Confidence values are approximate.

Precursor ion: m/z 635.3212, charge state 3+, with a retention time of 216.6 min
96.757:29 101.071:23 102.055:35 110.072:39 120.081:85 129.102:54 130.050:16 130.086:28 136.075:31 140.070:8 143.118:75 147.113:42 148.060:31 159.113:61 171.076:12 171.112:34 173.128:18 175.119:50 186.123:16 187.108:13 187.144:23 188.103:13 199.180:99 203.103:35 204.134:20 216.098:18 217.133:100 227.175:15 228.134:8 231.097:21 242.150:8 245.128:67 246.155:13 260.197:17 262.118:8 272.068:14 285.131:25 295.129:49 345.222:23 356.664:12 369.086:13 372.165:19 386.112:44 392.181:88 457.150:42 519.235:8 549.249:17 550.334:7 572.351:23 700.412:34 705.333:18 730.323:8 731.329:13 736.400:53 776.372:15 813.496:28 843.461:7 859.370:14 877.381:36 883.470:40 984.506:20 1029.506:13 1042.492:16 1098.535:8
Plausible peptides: {"SVYAHFPINVNITEDGK": "fairly high, 90%"}
Molecular formula: C86H130N22O27; Calculated mass: 1902.9476 Da; Matched intensity: 28%; Bonds covered: 7 of 16; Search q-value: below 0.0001; Residues whose order the peaks leave open: S1-V2, Y3-F6, P7-N9, N11-I12, T13-D15
Ions assigned: 102.055 [imm E] | 110.072 [imm H] | 120.081 [imm F] | 129.102 [y1-H2O] | 130.086 [y1-NH3] | 136.075 [imm Y] | 147.113 [y1] | 159.113 [a2] | 186.123 [y2-H2O] | 187.108 [b2] | 204.134 [y2] | 372.165 [YAH internal] | 519.235 [YAHF internal] | 549.249 [y5] | 705.333 [b6] | 776.372 [y7] | 1029.506 [b9]
Further peaks fit a co-eluting peptide: GLNTFGEYVIR/2 at m/z 634.84, with 171.112 [b2] | 175.119 [y1] | 550.334 [y4] | 736.400 [y6] | 883.470 [y7] | 984.506 [y8]

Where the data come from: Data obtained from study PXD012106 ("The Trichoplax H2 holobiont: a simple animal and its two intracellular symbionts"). Sample origin: Trichoplax sp. H2. Protease: trypsin. Mass spectrometer Q Exactive, fragmentation HCD.